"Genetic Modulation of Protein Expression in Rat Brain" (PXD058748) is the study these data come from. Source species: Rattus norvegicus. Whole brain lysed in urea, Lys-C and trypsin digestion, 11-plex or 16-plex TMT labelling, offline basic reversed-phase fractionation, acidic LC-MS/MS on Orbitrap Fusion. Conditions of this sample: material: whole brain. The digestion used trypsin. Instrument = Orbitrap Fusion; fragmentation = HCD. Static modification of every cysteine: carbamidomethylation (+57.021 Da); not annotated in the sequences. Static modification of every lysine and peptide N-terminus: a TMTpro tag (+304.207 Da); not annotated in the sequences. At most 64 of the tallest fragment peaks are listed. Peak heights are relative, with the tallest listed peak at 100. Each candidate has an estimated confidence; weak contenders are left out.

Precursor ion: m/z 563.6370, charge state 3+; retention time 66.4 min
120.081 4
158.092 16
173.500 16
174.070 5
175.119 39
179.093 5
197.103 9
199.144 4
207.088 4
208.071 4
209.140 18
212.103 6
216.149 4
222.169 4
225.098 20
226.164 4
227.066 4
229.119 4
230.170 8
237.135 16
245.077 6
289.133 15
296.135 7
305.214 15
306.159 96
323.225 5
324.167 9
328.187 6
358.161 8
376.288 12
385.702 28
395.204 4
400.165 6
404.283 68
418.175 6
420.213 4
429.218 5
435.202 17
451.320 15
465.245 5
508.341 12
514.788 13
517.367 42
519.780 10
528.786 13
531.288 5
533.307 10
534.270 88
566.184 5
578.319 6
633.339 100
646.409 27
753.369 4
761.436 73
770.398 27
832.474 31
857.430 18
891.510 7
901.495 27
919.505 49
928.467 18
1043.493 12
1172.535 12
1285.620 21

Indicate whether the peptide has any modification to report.
Negative.

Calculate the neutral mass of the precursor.
Evaluating 3 × (m/z − 1.00728) gives 1687.889 Da.

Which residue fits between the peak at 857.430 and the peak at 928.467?
Taking the difference yields 71.037, in agreement with alanine (A), residue mass 71.037.

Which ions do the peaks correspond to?
y5 (633.339); y2 (306.159); y4 (534.270); b4 (761.436); b1 (404.283); b6 (919.505); b2 (517.367); y1 (175.119); b5 (832.474); y6^2+ (385.702); b3 (646.409); b6-H2O (901.495); y6 (770.398); y11 (1285.620); internal SH (225.098); internal HV-CO (209.140); y8 (928.467); y7 (857.430); y3 (435.202); y1-NH3 (158.092); internal HV (237.135); tag ion (305.214); y2-NH3 (289.133); b7^2+ (528.786); a1 (376.288); y9 (1043.493); y10 (1172.535); b7-H2O^2+ (519.780); internal SH-CO (197.103); internal SHV (324.167); internal LED (358.161); a6 (891.510); internal ASH (296.135); internal VVE (328.187); y3-NH3 (418.175); internal ED (245.077); b8^2+ (578.319); y7^2+ (429.218); internal HVVE (465.245); internal ED-H2O (227.066); internal ASHV (395.204); y7-H2O^2+ (420.213); internal VE (229.119); internal VV (199.144); y6-NH3 (753.369); internal SH-H2O (207.088)

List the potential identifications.
VLEDASHVVEMR - 99%

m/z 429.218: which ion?
m/z 429.218 corresponds to y7^2+, i.e. the last 7 residues (SHVVEMR), charge 2+.

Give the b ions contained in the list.
b1, b2, b3, b4, b5, b6, b7 and b8.

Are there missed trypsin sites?
No, none.